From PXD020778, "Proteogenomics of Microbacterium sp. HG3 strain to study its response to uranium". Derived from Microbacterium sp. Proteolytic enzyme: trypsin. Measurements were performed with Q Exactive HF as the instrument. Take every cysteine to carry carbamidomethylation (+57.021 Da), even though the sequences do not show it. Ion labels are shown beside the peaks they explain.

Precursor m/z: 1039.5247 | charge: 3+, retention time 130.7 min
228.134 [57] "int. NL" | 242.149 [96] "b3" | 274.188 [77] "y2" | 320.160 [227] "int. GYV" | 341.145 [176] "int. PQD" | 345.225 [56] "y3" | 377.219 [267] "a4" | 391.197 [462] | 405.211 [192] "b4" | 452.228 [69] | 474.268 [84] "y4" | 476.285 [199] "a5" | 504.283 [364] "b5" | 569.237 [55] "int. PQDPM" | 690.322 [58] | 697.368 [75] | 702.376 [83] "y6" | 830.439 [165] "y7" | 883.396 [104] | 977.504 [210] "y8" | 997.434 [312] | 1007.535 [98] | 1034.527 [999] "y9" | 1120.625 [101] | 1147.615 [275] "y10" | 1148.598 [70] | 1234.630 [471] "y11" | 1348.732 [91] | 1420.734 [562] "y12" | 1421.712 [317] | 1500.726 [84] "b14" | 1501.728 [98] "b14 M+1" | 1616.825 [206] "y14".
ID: AIGYVPQDPMSNLNPVWSIGFQVEEAVR
ID confidence: secure, 99%
PTMs: none
Elemental formula: C141H214N36O42S
Precursor error: +2.7 ppm
Neutral mass: 3115.552 Da